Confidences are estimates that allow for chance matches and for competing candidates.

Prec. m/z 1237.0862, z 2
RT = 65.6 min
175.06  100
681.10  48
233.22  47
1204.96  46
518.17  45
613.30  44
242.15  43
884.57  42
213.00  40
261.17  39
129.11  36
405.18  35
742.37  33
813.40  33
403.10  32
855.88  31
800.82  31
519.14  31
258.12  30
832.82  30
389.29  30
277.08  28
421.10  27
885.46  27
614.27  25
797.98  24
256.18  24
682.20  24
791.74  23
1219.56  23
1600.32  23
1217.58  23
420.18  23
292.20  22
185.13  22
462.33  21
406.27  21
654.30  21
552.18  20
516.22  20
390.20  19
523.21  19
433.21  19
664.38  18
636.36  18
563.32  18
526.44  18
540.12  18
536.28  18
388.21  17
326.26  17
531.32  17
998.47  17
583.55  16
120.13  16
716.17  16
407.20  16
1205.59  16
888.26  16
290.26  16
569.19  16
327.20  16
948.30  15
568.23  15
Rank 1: IFEQYQPDAVM[Oxidation]HLAAESHVDR selected as M+1 - very likely, 90%
Molecular formula: C108H162N30O35S | Monoisotopic mass: 2471.1540 Da | Share of listed intensity explained: 36% | Bond coverage: 12 of 20 | Neutral mass: 2472.158 Da (M+1 peak) | Stretches of unproven order: I1-F2, E3-Q4, P7-L13
Identified fragments: y1 175.06 | y2 290.26 | y3 389.29 | y4 526.44 | y5 613.30 | y6 742.37 | y7 813.40 | y8 884.57 | y15++ 832.82 | b2 261.17 | b4 518.17 | b5 681.10 | b5-NH3 664.38 | a2 233.22 | imm F 120.13 | b5 isotope 682.20 | y8 isotope 885.46

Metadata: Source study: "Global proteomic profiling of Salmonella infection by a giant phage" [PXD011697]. Sample origin: Salmonella phage SPN3US. The peptides come from proteins digested with trypsin. For these measurements the instrument was Orbitrap Fusion Lumos. Fragments were measured at unit resolution, so match them within 0.5 m/z.